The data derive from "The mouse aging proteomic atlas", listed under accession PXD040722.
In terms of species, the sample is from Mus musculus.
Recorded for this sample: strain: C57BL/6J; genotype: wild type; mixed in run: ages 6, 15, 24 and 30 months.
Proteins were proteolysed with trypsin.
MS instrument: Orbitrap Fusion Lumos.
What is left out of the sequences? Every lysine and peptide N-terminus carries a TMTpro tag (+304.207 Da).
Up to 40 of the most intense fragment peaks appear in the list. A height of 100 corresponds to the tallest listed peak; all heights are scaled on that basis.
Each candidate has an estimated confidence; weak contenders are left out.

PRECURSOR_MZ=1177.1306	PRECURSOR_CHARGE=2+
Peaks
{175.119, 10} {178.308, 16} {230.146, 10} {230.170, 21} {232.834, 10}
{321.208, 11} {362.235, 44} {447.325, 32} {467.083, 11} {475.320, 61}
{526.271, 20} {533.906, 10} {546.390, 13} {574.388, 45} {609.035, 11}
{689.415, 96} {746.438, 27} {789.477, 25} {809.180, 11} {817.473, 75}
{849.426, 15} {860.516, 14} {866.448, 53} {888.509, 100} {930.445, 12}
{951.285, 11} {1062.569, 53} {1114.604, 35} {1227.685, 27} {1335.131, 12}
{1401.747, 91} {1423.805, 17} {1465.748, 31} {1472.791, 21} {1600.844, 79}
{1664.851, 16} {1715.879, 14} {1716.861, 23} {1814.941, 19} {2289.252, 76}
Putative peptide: GIVN[+0.9840]GAAPELPVPTGGPM[+15.9949]AGAR - 65% / GIVN[+0.9840]GAAPELPVP[+15.9949]TGGPMAGAR - 15% / GIVN[+0.9840]GAAPELPVPTGGP[+15.9949]MAGAR - 15%
The fragments leave the site open.
Protein: V-type proton ATPase subunit B, brain isoform (Atp6v1b2, P62814) | Taxon: Mus musculus
Fragment annotation (first sequence): {"b7": 888.509, "b4": 689.415, "y15-CH4SO": 1401.747, "y18-CH4SO": 1600.844, "b6": 817.473, "b2": 475.320, "y12-CH4SO": 1062.569, "y10-CH4SO": 866.448, "b3": 574.388, "b1": 362.235, "b9": 1114.604, "a2": 447.325, "y15": 1465.748, "b10": 1227.685, "b5": 746.438, "a6": 789.477, "y16-CH4SO": 1472.791, "y20-CH4SO": 1814.941, "b12": 1423.805, "y18": 1664.851, "y19-CH4SO": 1715.879, "a7": 860.516, "a3": 546.390, "y10": 930.445, "y1": 175.119}